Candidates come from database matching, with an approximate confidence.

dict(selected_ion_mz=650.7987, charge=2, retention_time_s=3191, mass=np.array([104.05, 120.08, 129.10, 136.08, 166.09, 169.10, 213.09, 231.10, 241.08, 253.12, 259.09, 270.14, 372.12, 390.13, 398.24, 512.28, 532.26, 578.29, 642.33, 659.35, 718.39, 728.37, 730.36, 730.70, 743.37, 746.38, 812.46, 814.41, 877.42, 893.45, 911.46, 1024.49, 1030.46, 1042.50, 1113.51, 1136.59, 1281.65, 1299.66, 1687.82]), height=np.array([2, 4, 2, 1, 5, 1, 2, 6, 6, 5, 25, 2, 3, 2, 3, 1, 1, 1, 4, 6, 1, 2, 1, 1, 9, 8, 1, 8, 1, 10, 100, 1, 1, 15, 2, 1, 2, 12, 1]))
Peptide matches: {"EEMPATKGGFSF": "secure"}
Modifications: none
Error: +1.8 ppm
Backbone bonds with an ion: 7 of 11
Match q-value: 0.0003
Protein: Nuclear pore complex protein Nup153 (NUP153, P49790)
Precursor neutral mass: 1299.583 Da
Identified fragments: 911.46: y9 | 259.09: b2 | 1042.50: y10 | 893.45: y9-H2O | 743.37: y7 | 814.41: y8 | 231.10: a2 | 241.08: b2-H2O | 166.09: y1 | 253.12: y2 | 642.33: y6 | 120.08: Imm-F | 372.12: b3-H2O | 398.24: int PATK | 390.13: b3 | 104.05: Imm-M | 270.14: int PAT | 1030.46: b10-H2O | 169.10: int PA | 1024.49: y10-H2O | 512.28: int PATKGG

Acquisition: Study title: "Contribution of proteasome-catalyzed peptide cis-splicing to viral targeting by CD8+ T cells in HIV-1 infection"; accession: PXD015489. The specimen is from Homo sapiens. Recorded for this sample: strain: C8166; material: T cell line cells; treatment: uninfected; extract: HLA class I-bound peptides (W6/32 immunoprecipitation). Take into account that no protease digestion was applied to these peptides. These spectra were measured on Orbitrap Fusion Lumos.